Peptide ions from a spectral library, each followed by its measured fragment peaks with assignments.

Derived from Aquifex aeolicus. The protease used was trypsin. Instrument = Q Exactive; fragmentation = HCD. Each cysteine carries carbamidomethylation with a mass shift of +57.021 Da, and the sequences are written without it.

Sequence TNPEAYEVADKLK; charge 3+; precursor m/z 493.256
155.082 5
159.077 20 int AD-CO
165.055 8
171.077 30
172.071 11
173.092 8
181.061 22
182.081 20
183.076 6
183.113 4
185.165 7
187.071 8 int AD
188.103 18 a2
189.087 5
198.087 10 b2-H2O
199.072 24 b2-NH3
199.088 4
199.108 55 int PE-CO
200.139 4
207.113 23 int AY-CO
213.160 4
216.098 77 b2
217.082 4
223.108 7
226.118 11
227.102 71 int PE
233.092 5
235.108 8 int AY
242.186 7 y2-H2O
244.129 8 int DK
250.119 13
260.198 19 y2
265.116 4 int YE-CO
272.174 4
280.130 10 int PEA-H2O
287.682 6 y5 2+
293.113 11 int YE
297.155 6
298.140 56 int PEA
315.167 7 int ADK
329.149 7
337.217 7 y6 2+
350.133 8
364.151 8 int EAY
388.292 23 y3
414.235 4 int VADK
421.560 18 y11 3+
425.167 5 b4-NH3
428.251 11 int ADKL
433.208 10
448.225 5
448.557 6
461.204 14 int PEAY
475.002 6
483.266 9 y8 2+
496.208 6 b5-NH3
503.318 27 y4
513.236 6 b5
518.788 9 y9 2+
544.235 5
556.345 5 y5-H2O
562.252 6
565.770 7
572.233 4
574.281 5
574.359 71 y5
583.308 8 y10 2+
590.245 26 int PEAYE
613.824 5
614.323 7
622.828 4 y11-H2O 2+
631.835 100 y11 2+
656.359 6
659.328 28
673.425 39 y6
687.376 5
688.857 4 y12 2+
689.314 11 int PEAYEV
703.374 6
710.363 14
757.468 7
778.400 17
784.453 9 y7-H2O
788.315 4 b7-NH3
802.470 30 y7
805.348 4
806.402 14
873.440 8
875.377 9
883.410 11
890.460 12
947.513 4 y8-H2O
965.530 42 y8
1003.479 6
1018.566 6 y9-H2O
1036.568 71 y9
1036.787 4
1116.553 7
1147.590 4 y10-H2O
1165.611 24 y10
Probability: 0.99

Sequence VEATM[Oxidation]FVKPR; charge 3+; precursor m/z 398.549
171.149 32
171.436 10
175.016 17
175.119 40 y1
183.112 62
185.937 12
187.142 16
199.108 37
199.180 57
201.123 100 a2
204.134 14
211.107 14 b2-H2O
214.521 12
218.150 15
227.102 38
227.176 19
229.118 26 b2
244.165 12
251.293 14
272.170 26 y2
275.170 14
283.149 13
284.151 13
319.196 20
322.220 15
322.863 52
329.193 29
341.190 16
348.167 17
365.223 18
368.185 15
370.743 75
375.189 13
380.334 12
400.270 19 y3
406.173 13
417.255 21
426.258 19
431.729 14
471.304 14
483.789 14
499.336 16 y4
501.759 28
530.343 20
550.301 17
555.294 17
571.320 86
594.342 17
595.343 36
631.284 22
646.404 27 y5
695.415 20
721.593 13
729.443 13 y6-CH4SO
740.471 83
741.491 15
882.534 14
Probability: 0.98